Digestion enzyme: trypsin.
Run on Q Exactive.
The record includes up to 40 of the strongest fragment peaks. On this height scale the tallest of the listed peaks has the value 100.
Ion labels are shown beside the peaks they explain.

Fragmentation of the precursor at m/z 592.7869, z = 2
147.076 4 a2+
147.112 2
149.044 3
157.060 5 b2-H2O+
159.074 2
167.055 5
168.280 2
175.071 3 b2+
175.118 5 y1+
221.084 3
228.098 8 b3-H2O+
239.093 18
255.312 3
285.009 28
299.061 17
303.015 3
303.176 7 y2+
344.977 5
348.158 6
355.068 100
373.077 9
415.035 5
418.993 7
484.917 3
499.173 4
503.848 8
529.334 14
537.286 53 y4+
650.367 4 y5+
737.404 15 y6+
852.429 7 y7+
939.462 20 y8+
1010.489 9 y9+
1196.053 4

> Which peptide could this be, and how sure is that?
SSASDSLPHQR, probability 99%

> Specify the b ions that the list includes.
b2.

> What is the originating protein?
Protein TONNEAU 1b (TON1B, Q9FQ24), residues 175 to 185 (not unique: other genes encoding it, 3).

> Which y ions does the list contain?
y1, y2, y4, y5, y6, y7, y8 and y9.